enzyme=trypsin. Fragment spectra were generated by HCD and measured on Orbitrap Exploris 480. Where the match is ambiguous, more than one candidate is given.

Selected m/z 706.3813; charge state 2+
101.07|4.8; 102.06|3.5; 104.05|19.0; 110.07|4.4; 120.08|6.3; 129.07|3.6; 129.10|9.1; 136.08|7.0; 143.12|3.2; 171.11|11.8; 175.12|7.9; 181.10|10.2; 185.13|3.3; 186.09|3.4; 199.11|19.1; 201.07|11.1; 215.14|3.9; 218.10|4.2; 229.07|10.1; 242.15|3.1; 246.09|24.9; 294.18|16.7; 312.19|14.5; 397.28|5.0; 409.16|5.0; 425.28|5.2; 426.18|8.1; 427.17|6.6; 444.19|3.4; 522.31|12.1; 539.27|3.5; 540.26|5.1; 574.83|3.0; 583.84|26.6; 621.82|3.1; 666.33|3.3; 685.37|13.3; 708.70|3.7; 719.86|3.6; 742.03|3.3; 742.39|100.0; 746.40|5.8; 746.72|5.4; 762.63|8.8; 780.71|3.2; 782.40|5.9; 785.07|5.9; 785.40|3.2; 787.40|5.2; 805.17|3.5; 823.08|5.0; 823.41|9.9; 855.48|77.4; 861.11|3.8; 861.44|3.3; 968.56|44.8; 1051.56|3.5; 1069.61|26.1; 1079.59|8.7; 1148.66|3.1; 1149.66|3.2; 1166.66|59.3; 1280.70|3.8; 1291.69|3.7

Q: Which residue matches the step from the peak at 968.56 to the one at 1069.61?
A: Gap 101.05: threonine (T), residue mass 101.05.

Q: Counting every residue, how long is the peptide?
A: Residues: 12.

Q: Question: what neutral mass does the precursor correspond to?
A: That works out to 1410.748 Da: (m/z − 1.00728) × 2.

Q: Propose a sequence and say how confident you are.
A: MNPTLLGYTFVR - very strong

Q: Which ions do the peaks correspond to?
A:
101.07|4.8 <none>; 102.06|3.5 <none>; 104.05|19.0 <imm. M>; 110.07|4.4 <none>; 120.08|6.3 <imm. F>; 129.07|3.6 <none>; 129.10|9.1 <none>; 136.08|7.0 <imm. Y>; 143.12|3.2 <int LG-28>; 171.11|11.8 <int LG>; 175.12|7.9 <y1>; 181.10|10.2 <int PT-18>; 185.13|3.3 <none>; 186.09|3.4 <none>; 199.11|19.1 <int PT>; 201.07|11.1 <none>; 215.14|3.9 <int TL>; 218.10|4.2 <a2>; 229.07|10.1 <b2-17>; 242.15|3.1 <none>; 246.09|24.9 <b2>; 294.18|16.7 <int PTL-18>; 312.19|14.5 <int PTL>; 397.28|5.0 <none>; 409.16|5.0 <none>; 425.28|5.2 <int PTLL>; 426.18|8.1 <b4-18>; 427.17|6.6 <b4-17>; 444.19|3.4 <b4>; 522.31|12.1 <y4>; 539.27|3.5 <b5-18>; 540.26|5.1 <b5-17>; 574.83|3.0 <y10-18^2>; 583.84|26.6 <y10^2>; 621.82|3.1 <none>; 666.33|3.3 <none>; 685.37|13.3 <y5>; 708.70|3.7 <none>; 719.86|3.6 <none>; 742.03|3.3 <none>; 742.39|100.0 <y6>; 746.40|5.8 <none>; 746.72|5.4 <none>; 762.63|8.8 <none>; 780.71|3.2 <none>; 782.40|5.9 <none>; 785.07|5.9 <none>; 785.40|3.2 <none>; 787.40|5.2 <none>; 805.17|3.5 <none>; 823.08|5.0 <none>; 823.41|9.9 <none>; 855.48|77.4 <y7>; 861.11|3.8 <none>; 861.44|3.3 <none>; 968.56|44.8 <y8>; 1051.56|3.5 <none>; 1069.61|26.1 <y9>; 1079.59|8.7 <none>; 1148.66|3.1 <y10-18>; 1149.66|3.2 <y10-18 M+1>; 1166.66|59.3 <y10>; 1280.70|3.8 <y11>; 1291.69|3.7 <none>